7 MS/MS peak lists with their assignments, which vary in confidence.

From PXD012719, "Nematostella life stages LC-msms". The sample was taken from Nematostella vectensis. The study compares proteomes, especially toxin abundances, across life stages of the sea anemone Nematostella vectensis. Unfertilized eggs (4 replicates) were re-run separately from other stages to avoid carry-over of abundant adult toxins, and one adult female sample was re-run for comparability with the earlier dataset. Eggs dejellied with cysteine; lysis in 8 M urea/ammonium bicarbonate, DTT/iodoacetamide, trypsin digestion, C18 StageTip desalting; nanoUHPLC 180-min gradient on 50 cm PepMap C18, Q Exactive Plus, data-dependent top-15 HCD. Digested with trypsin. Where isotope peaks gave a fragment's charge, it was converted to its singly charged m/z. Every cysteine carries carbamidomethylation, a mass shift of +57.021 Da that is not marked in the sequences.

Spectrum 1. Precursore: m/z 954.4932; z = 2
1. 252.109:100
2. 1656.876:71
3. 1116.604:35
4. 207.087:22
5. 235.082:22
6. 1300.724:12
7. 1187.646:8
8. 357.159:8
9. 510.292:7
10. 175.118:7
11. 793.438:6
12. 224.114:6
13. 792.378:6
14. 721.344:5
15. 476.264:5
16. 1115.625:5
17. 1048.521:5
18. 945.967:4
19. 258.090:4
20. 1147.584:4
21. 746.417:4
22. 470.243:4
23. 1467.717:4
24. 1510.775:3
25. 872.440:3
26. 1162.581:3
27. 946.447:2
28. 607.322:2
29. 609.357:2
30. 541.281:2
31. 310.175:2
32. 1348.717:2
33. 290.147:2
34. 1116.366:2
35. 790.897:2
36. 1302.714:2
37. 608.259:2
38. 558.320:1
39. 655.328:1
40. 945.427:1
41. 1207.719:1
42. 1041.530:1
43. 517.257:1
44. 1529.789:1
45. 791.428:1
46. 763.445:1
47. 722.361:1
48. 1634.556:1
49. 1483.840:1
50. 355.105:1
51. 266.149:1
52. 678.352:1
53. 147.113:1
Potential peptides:
#1 HNPCVLAPTTAHVSLYK [99%]
Modifications: only the fixed ones
Chemical formula: C85H134N24O24S
Mass error: -0.3 ppm
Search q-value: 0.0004
Precursor neutral mass: 1906.972 Da
Residues the ladder does not order: H1-N2, P3-V5, P8-A11, S14-L15
Interpreted peaks:
1. 252.109:100 "b2"
2. 1656.876:71 "y15"
3. 1116.604:35 "y10"
4. 207.087:22 "?"
5. 235.082:22 "b2-17"
6. 1300.724:12 "y12"
7. 1187.646:8 "y11"
8. 357.159:8 "internal-PCV"
9. 510.292:7 "y4"
10. 175.118:7 "?"
11. 793.438:6 "?"
12. 224.114:6 "a2"
13. 792.378:6 "b7"
14. 721.344:5 "b6"
15. 476.264:5 "?"
16. 1115.625:5 "?"
17. 1048.521:5 "?"
18. 945.967:4 "?"
19. 258.090:4 "internal-PC"
20. 1147.584:4 "?"
21. 746.417:4 "y6"
22. 470.243:4 "internal-PCVL"
23. 1467.717:4 "b14-18"
24. 1510.775:3 "?"
25. 872.440:3 "b16-18^2"
26. 1162.581:3 "?"
27. 946.447:2 "?"
28. 607.322:2 "internal-PTTAHV"
29. 609.357:2 "y5"
30. 541.281:2 "internal-PCVLA"
31. 310.175:2 "y2"
32. 1348.717:2 "?"
33. 290.147:2 "?"
34. 1116.366:2 "?"
35. 790.897:2 "b15-18^2"
36. 1302.714:2 "?"
37. 608.259:2 "b5"
38. 558.320:1 "?"
39. 655.328:1 "?"
40. 945.427:1 "?"
41. 1207.719:1 "?"
42. 1041.530:1 "?"
43. 517.257:1 "?"
44. 1529.789:1 "?"
45. 791.428:1 "?"
46. 763.445:1 "?"
47. 722.361:1 "?"
48. 1634.556:1 "?"
49. 1483.840:1 "?"
50. 355.105:1 "?"
51. 266.149:1 "?"
52. 678.352:1 "?"
53. 147.113:1 "y1"

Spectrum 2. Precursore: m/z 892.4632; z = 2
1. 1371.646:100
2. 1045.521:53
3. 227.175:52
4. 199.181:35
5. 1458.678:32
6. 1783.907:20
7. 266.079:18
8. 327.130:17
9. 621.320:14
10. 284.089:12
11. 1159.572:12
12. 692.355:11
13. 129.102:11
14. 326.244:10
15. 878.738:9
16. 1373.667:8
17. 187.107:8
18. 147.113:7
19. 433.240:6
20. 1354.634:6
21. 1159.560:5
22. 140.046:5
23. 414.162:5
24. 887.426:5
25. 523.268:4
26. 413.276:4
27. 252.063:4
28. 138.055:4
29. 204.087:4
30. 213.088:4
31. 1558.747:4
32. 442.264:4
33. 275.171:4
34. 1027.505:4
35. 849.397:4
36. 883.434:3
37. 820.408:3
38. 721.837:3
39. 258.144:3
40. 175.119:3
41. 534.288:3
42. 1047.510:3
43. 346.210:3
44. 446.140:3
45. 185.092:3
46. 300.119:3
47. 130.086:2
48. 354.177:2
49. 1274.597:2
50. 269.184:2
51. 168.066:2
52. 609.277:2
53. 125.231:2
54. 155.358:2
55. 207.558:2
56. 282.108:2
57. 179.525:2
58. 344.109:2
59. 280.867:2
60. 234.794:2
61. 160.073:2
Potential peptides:
#1 ILVSPDNPQQASTSAQK [99%]
Modifications: none
Chemical formula: C75H126N22O28
Mass error: +0.4 ppm
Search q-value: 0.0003
Precursor neutral mass: 1782.912 Da
Residues the ladder does not order: P8-Q9
Interpreted peaks:
1. 1371.646:100 "y13"
2. 1045.521:53 "y10"
3. 227.175:52 "b2"
4. 199.181:35 "a2"
5. 1458.678:32 "y14"
6. 1783.907:20 "prec"
7. 266.079:18 "?"
8. 327.130:17 "internal-PDN"
9. 621.320:14 "y6"
10. 284.089:12 "?"
11. 1159.572:12 "y11"
12. 692.355:11 "y7"
13. 129.102:11 "y1-18"
14. 326.244:10 "b3"
15. 878.738:9 "?"
16. 1373.667:8 "?"
17. 187.107:8 "internal-VS"
18. 147.113:7 "y1"
19. 433.240:6 "y4"
20. 1354.634:6 "y13-17"
21. 1159.560:5 "?"
22. 140.046:5 "?"
23. 414.162:5 "internal-SPDN"
24. 887.426:5 "?"
25. 523.268:4 "y10^2"
26. 413.276:4 "b4"
27. 252.063:4 "?"
28. 138.055:4 "?"
29. 204.087:4 "?"
30. 213.088:4 "internal-PD"
31. 1558.747:4 "?"
32. 442.264:4 "?"
33. 275.171:4 "y2"
34. 1027.505:4 "y10-18"
35. 849.397:4 "?"
36. 883.434:3 "?"
37. 820.408:3 "y8"
38. 721.837:3 "?"
39. 258.144:3 "y2-17"
40. 175.119:3 "?"
41. 534.288:3 "y5"
42. 1047.510:3 "?"
43. 346.210:3 "y3"
44. 446.140:3 "?"
45. 185.092:3 "internal-SP"
46. 300.119:3 "internal-SPD"
47. 130.086:2 "y1-17"
48. 354.177:2 "internal-PQQ"
49. 1274.597:2 "y12"
50. 269.184:2 "?"
51. 168.066:2 "?"
52. 609.277:2 "?"
53. 125.231:2 "?"
54. 155.358:2 "?"
55. 207.558:2 "?"
56. 282.108:2 "internal-SPD-18"
57. 179.525:2 "?"
58. 344.109:2 "?"
59. 280.867:2 "?"
60. 234.794:2 "?"
61. 160.073:2 "?"

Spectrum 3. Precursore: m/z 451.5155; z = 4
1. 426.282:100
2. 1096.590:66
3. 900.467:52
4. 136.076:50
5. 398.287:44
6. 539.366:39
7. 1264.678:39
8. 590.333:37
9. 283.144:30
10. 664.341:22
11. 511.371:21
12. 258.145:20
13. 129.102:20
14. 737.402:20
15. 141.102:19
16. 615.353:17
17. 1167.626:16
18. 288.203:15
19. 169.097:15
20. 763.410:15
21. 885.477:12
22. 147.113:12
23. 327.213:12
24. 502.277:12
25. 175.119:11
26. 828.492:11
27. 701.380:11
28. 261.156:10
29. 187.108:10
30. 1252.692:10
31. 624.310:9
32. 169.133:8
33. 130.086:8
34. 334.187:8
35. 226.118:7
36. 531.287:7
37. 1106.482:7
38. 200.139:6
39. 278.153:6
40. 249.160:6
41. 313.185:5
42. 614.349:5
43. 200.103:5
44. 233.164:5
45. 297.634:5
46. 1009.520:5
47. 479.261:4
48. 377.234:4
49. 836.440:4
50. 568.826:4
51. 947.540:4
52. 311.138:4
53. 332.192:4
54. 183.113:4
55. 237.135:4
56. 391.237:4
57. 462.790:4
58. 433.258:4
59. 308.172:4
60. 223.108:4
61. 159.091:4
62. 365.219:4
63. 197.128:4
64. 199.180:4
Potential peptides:
#1 RLGVLPAPVHVGQFANK [99%]
Modifications: none
Chemical formula: C83H135N25O20
Mass error: +0.8 ppm
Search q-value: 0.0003
Precursor neutral mass: 1802.033 Da
Residues the ladder does not order: R1-G3, P8-V9, G12-Q13
Interpreted peaks:
1. 426.282:100 "b4"
2. 1096.590:66 "y10"
3. 900.467:52 "y8"
4. 136.076:50 "?"
5. 398.287:44 "a4"
6. 539.366:39 "b5"
7. 1264.678:39 "y12"
8. 590.333:37 "?"
9. 283.144:30 "?"
10. 664.341:22 "y6"
11. 511.371:21 "a5"
12. 258.145:20 "?"
13. 129.102:20 "y1-18"
14. 737.402:20 "?"
15. 141.102:19 "internal-PA-28"
16. 615.353:17 "?"
17. 1167.626:16 "y11"
18. 288.203:15 "?"
19. 169.097:15 "internal-PA"
20. 763.410:15 "y7"
21. 885.477:12 "?"
22. 147.113:12 "y1"
23. 327.213:12 "b3"
24. 502.277:12 "internal-PAPVH"
25. 175.119:11 "?"
26. 828.492:11 "?"
27. 701.380:11 "?"
28. 261.156:10 "y2"
29. 187.108:10 "?"
30. 1252.692:10 "?"
31. 624.310:9 "?"
32. 169.133:8 "internal-PV-28"
33. 130.086:8 "y1-17"
34. 334.187:8 "internal-PVH"
35. 226.118:7 "?"
36. 531.287:7 "?"
37. 1106.482:7 "?"
38. 200.139:6 "?"
39. 278.153:6 "?"
40. 249.160:6 "?"
41. 313.185:5 "?"
42. 614.349:5 "?"
43. 200.103:5 "?"
44. 233.164:5 "?"
45. 297.634:5 "?"
46. 1009.520:5 "?"
47. 479.261:4 "y4"
48. 377.234:4 "?"
49. 836.440:4 "?"
50. 568.826:4 "?"
51. 947.540:4 "?"
52. 311.138:4 "?"
53. 332.192:4 "y3"
54. 183.113:4 "?"
55. 237.135:4 "internal-VH"
56. 391.237:4 "?"
57. 462.790:4 "?"
58. 433.258:4 "internal-PVHV"
59. 308.172:4 "?"
60. 223.108:4 "?"
61. 159.091:4 "?"
62. 365.219:4 "internal-PAPV"
63. 197.128:4 "internal-PV"
64. 199.180:4 "?"

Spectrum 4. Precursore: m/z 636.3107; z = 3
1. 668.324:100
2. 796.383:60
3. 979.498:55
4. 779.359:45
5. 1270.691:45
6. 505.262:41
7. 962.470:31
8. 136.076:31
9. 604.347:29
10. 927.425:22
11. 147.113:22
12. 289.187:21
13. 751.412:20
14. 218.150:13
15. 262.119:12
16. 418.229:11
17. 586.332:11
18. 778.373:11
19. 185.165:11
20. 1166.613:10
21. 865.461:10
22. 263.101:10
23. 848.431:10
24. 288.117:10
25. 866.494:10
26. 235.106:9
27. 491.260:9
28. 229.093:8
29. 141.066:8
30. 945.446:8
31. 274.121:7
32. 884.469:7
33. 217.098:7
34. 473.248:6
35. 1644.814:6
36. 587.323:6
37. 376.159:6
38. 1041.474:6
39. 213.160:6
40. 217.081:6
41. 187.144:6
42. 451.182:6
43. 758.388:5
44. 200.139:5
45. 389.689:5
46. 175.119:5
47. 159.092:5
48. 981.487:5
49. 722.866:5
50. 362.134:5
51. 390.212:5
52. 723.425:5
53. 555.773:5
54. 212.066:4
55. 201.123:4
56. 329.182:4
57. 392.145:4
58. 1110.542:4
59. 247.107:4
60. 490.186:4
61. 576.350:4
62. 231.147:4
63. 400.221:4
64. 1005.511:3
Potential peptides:
#1 KFNTLFNNMQYSEAAK with an M+1 precursor [90%]
Modifications: none
Chemical formula: C85H128N22O26S
Precursor neutral mass: 1905.910 Da (M+1 peak)
Residues the ladder does not order: K1-N3
Interpreted peaks:
1. 668.324:100 "y6"
2. 796.383:60 "y7"
3. 979.498:55 "b8"
4. 779.359:45 "y7-17"
5. 1270.691:45 "?"
6. 505.262:41 "y5"
7. 962.470:31 "b8-17"
8. 136.076:31 "Y immonium"
9. 604.347:29 "b5"
10. 927.425:22 "y8"
11. 147.113:22 "y1"
12. 289.187:21 "y3"
13. 751.412:20 "b6"
14. 218.150:13 "y2"
15. 262.119:12 "internal-FN"
16. 418.229:11 "y4"
17. 586.332:11 "b5-18"
18. 778.373:11 "y7-18"
19. 185.165:11 "?"
20. 1166.613:10 "?"
21. 865.461:10 "b7"
22. 263.101:10 "?"
23. 848.431:10 "b7-17"
24. 288.117:10 "internal-SEA"
25. 866.494:10 "?"
26. 235.106:9 "?"
27. 491.260:9 "b4"
28. 229.093:8 "internal-NN"
29. 141.066:8 "?"
30. 945.446:8 "?"
31. 274.121:7 "?"
32. 884.469:7 "?"
33. 217.098:7 "?"
34. 473.248:6 "b4-18"
35. 1644.814:6 "?"
36. 587.323:6 "b5-17"
37. 376.159:6 "internal-FNN"
38. 1041.474:6 "y9"
39. 213.160:6 "?"
40. 217.081:6 "internal-SE"
41. 187.144:6 "?"
42. 451.182:6 "internal-YSEA"
43. 758.388:5 "?"
44. 200.139:5 "y2-18"
45. 389.689:5 "y7-18^2"
46. 175.119:5 "?"
47. 159.092:5 "?"
48. 981.487:5 "?"
49. 722.866:5 "?"
50. 362.134:5 "?"
51. 390.212:5 "b3"
52. 723.425:5 "?"
53. 555.773:5 "b9^2"
54. 212.066:4 "?"
55. 201.123:4 "y2-17"
56. 329.182:4 "internal-NTL"
57. 392.145:4 "?"
58. 1110.542:4 "b9"
59. 247.107:4 "?"
60. 490.186:4 "?"
61. 576.350:4 "a5"
62. 231.147:4 "?"
63. 400.221:4 "y4-18"
64. 1005.511:3 "?"

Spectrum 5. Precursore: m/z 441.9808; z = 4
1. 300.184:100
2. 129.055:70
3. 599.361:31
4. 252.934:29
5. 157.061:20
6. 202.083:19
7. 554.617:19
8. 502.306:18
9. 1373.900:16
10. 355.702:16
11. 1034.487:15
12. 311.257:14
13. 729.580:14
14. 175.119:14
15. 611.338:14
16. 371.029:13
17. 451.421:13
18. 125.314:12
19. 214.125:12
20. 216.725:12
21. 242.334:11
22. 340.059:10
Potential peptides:
#1 SNVDQHKLDEPAQKR [90%]
Modifications: none
Chemical formula: C73H121N25O26
Mass error: +1.5 ppm
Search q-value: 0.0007
Precursor neutral mass: 1763.894 Da
Residues the ladder does not order: S1-N2, V3-Q5, H6-E10, A12-K14
Interpreted peaks:
1. 300.184:100 "y5^2"
2. 129.055:70 "?"
3. 599.361:31 "y5"
4. 252.934:29 "?"
5. 157.061:20 "?"
6. 202.083:19 "b2"
7. 554.617:19 "?"
8. 502.306:18 "y4"
9. 1373.900:16 "?"
10. 355.702:16 "y6-18^2"
11. 1034.487:15 "?"
12. 311.257:14 "?"
13. 729.580:14 "?"
14. 175.119:14 "y1"
15. 611.338:14 "y10^2"
16. 371.029:13 "?"
17. 451.421:13 "?"
18. 125.314:12 "?"
19. 214.125:12 "?"
20. 216.725:12 "?"
21. 242.334:11 "?"
22. 340.059:10 "?"

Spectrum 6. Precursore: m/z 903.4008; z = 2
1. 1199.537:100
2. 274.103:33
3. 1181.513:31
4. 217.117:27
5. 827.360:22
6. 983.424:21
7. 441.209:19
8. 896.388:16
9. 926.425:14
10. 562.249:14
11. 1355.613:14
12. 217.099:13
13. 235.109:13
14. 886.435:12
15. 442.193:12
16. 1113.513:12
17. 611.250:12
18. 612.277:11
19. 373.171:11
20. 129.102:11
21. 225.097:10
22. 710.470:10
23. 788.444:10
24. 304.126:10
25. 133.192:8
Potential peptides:
#1 FSSGEVLNFMSTDTDR [60%]
Precursor neutral mass: 1804.787 Da
Interpreted peaks:
1. 1199.537:100 "b11"
2. 274.103:33 "internal-SGE"
3. 1181.513:31 "b11-18"
4. 217.117:27 "?"
5. 827.360:22 "?"
6. 983.424:21 "?"
7. 441.209:19 "?"
8. 896.388:16 "?"
9. 926.425:14 "?"
10. 562.249:14 "?"
11. 1355.613:14 "?"
12. 217.099:13 "b2-18"
13. 235.109:13 "b2"
14. 886.435:12 "?"
15. 442.193:12 "?"
16. 1113.513:12 "?"
17. 611.250:12 "?"
18. 612.277:11 "?"
19. 373.171:11 "internal-SGEV"
20. 129.102:11 "?"
21. 225.097:10 "?"
22. 710.470:10 "?"
23. 788.444:10 "?"
24. 304.126:10 "b3-18"
25. 133.192:8 "?"

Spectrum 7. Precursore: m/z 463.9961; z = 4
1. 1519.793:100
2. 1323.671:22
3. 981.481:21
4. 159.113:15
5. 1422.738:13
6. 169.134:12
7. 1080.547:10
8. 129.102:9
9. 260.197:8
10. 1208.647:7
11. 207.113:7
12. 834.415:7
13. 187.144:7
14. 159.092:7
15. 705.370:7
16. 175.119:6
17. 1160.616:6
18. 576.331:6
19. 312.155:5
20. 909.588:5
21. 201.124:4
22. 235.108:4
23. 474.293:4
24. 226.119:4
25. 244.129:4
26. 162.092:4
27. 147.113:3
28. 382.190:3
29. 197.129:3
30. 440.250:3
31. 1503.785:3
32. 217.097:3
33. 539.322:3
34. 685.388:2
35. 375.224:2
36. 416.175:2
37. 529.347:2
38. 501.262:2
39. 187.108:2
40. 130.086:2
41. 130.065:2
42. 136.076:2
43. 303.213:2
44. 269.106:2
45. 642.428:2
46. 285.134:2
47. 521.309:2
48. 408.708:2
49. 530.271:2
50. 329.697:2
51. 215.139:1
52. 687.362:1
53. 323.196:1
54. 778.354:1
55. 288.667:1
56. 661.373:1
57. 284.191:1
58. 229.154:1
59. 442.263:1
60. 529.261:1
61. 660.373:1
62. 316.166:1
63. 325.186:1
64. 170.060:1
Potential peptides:
#1 FSVPVDKVFEELCKR [99%]
Modifications: only the fixed ones
Chemical formula: C84H133N21O24S
Mass error: -0.0 ppm
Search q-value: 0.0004
Precursor neutral mass: 1851.955 Da
Residues the ladder does not order: F1-S2, L12-C13
Interpreted peaks:
1. 1519.793:100 "y12"
2. 1323.671:22 "y10"
3. 981.481:21 "y7"
4. 159.113:15 "internal-SV-28"
5. 1422.738:13 "y11"
6. 169.134:12 "internal-VP-28"
7. 1080.547:10 "y8"
8. 129.102:9 "?"
9. 260.197:8 "?"
10. 1208.647:7 "y9"
11. 207.113:7 "a2"
12. 834.415:7 "y6"
13. 187.144:7 "?"
14. 159.092:7 "?"
15. 705.370:7 "y5"
16. 175.119:6 "y1"
17. 1160.616:6 "?"
18. 576.331:6 "y4"
19. 312.155:5 "internal-PVD"
20. 909.588:5 "?"
21. 201.124:4 "?"
22. 235.108:4 "b2"
23. 474.293:4 "?"
24. 226.119:4 "?"
25. 244.129:4 "internal-DK"
26. 162.092:4 "?"
27. 147.113:3 "?"
28. 382.190:3 "?"
29. 197.129:3 "internal-VP"
30. 440.250:3 "internal-PVDK"
31. 1503.785:3 "?"
32. 217.097:3 "b2-18"
33. 539.322:3 "internal-PVDKV"
34. 685.388:2 "?"
35. 375.224:2 "?"
36. 416.175:2 "?"
37. 529.347:2 "?"
38. 501.262:2 "?"
39. 187.108:2 "internal-SV"
40. 130.086:2 "?"
41. 130.065:2 "?"
42. 136.076:2 "?"
43. 303.213:2 "y2"
44. 269.106:2 "?"
45. 642.428:2 "?"
46. 285.134:2 "?"
47. 521.309:2 "?"
48. 408.708:2 "y6-18^2"
49. 530.271:2 "?"
50. 329.697:2 "?"
51. 215.139:1 "?"
52. 687.362:1 "y5-18"
53. 323.196:1 "?"
54. 778.354:1 "?"
55. 288.667:1 "y4^2"
56. 661.373:1 "?"
57. 284.191:1 "?"
58. 229.154:1 "?"
59. 442.263:1 "internal-VDKV"
60. 529.261:1 "?"
61. 660.373:1 "?"
62. 316.166:1 "b3-18"
63. 325.186:1 "?"
64. 170.060:1 "?"